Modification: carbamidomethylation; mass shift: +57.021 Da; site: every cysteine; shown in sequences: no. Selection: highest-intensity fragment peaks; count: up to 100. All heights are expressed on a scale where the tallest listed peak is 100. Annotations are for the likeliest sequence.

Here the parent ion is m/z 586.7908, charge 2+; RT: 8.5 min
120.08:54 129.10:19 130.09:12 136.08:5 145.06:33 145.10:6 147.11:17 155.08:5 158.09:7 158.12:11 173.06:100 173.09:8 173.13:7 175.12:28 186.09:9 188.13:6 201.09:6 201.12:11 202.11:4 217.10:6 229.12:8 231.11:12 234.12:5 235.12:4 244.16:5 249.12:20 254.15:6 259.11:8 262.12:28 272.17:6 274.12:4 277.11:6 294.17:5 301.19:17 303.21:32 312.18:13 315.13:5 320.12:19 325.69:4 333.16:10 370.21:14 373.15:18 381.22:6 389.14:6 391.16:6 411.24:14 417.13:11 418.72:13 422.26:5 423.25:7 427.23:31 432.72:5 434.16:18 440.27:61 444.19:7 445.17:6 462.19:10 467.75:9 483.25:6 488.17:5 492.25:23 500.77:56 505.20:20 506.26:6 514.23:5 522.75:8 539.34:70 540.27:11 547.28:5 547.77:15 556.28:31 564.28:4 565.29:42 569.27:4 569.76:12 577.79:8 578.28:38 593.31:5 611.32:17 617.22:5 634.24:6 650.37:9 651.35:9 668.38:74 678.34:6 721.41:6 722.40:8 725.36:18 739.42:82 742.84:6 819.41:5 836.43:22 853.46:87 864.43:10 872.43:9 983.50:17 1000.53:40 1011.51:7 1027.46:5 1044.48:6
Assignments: [(147.11, "y1 +K"), (303.21, "y2 +R"), (440.27, "y3 +H"), (539.34, "y4 +V"), (668.38, "y5 +E"), (739.42, "y6 +A"), (370.21, "y6 2+"), (853.46, "y7 +N"), (427.23, "y7 2+"), (1000.53, "y8 +F"), (500.77, "y8 2+"), (173.06, "b1 +(+43.01)-E"), (320.12, "b2 +F"), (434.16, "b3 +N"), (505.20, "b4 +A"), (129.10, "y1-H2O"), (130.09, "y1-NH3"), (422.26, "y3-H2O"), (423.25, "y3-NH3"), (650.37, "y5-H2O"), (651.35, "y5-NH3"), (325.69, "y5-H2O 2+"), (721.41, "y6-H2O"), (722.40, "y6-NH3"), (836.43, "y7-NH3"), (418.72, "y7-NH3 2+"), (983.50, "y8-NH3"), (492.25, "y8-NH3 2+"), (488.17, "b4-NH3"), (617.22, "b5-NH3"), (145.06, "a1"), (577.79, "precursor-H2O 2+"), (578.28, "precursor-NH3 2+"), (158.09, "int NA-CO"), (173.09, "int AE-CO"), (186.09, "int NA"), (201.09, "int AE"), (201.12, "int EV-CO"), (229.12, "int EV"), (234.12, "int FN-CO"), (262.12, "int FN"), (294.17, "int HR"), (315.13, "int NAE"), (333.16, "int FNA"), (462.19, "int FNAE"), (120.08, "imm. F")]
Putative IDs:
1. (+43.01)-EFNAEVHRK (confidence 99%)
Mods: carbamylation on the N-terminus
Elemental formula: C50H77N17O16
Calculated mass: 1171.5734 Da
Error: -5.4 ppm
Backbone bonds with an ion: 8 of 8
Protein: Large ribosomal subunit protein uL18 (RPL5, P46777)
Residues: 189-197
Residues the ladder does not order: none

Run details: Origin (species): Homo sapiens. Digested with trypsin. How were the ions fragmented? By HCD.